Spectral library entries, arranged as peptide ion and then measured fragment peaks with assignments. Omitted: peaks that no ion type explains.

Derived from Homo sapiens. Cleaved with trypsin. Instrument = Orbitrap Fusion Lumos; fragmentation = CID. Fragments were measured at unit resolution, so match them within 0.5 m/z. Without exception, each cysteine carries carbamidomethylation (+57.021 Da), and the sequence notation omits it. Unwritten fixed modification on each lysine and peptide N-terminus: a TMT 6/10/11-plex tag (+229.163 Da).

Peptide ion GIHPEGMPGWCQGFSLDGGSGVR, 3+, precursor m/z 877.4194
410.8/18.4 = b6²⁺,476.3/13.3 = b7²⁺,532.4/24.0 = y6,537.4/29.5 = b3,646.4/12.1 = b10²⁺,647.4/15.6 = y7,726.5/16.0 = b11²⁺,790.5/20.1 = b12²⁺,818.9/17.2 = b13²⁺,820.5/11.7 = b6
840.5/100.0 = y16²⁺,847.4/26.9 = y9,934.6/11.6 = y18²⁺,951.6/65.0 = b7,1047.5/26.6 = y20²⁺,1050.1/24.6 = b17²⁺,1051.6/33.7 = y11,1339.7/18.0 = y13,1679.8/14.9 = y16
Match probability: 0.99

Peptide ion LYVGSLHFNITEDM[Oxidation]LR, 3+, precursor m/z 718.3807
500.4/99.4 = b7²⁺,574.0/44.9 = b8²⁺,631.1/100.0 = b9²⁺,646.5/39.2 = y10²⁺,679.4/18.1 = y5,749.5/22.5 = b5,780.6/70.5 = y6,844.7/18.2 = b6-H2O,860.1/38.6 = b13²⁺,862.6/85.2 = b6
893.5/23.6 = y7,1007.6/61.0 = y8,1154.7/52.0 = y9
Match probability: 0.99